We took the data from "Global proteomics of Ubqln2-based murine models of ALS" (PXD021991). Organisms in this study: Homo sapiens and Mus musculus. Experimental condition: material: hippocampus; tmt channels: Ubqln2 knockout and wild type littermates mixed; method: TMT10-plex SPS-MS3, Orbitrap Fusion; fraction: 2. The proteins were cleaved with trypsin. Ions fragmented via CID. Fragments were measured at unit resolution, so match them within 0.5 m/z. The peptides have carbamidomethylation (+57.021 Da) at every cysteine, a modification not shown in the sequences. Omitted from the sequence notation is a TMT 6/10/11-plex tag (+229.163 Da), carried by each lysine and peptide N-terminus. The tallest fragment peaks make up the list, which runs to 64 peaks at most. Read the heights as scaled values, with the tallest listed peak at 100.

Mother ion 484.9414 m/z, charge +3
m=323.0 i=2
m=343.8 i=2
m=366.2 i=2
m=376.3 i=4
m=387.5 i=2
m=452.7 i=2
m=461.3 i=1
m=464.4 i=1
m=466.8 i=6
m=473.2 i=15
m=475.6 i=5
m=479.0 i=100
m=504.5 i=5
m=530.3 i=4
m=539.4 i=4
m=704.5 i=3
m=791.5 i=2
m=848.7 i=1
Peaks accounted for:
  376.3 y1
  504.5 y2
  704.5 b5
  791.5 b6
  848.7 b7
  475.6 b8^2+
  539.4 b9^2+
  530.3 b9-H2O^2+
  479.0 precursor-H2O^3+
Possible identities:
1) GSQTTSGTQK (firm)
Calculated mass: 1451.7986 Da; Mass error: +2.6 ppm; Explained intensity: 79%; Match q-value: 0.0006; Source protein: Protein piccolo (Pclo, Q9QYX7); Position in protein: 3637-3646; Organism: Mus musculus; Precursor neutral mass: 1451.802 Da; Order taken from the database: G1-T5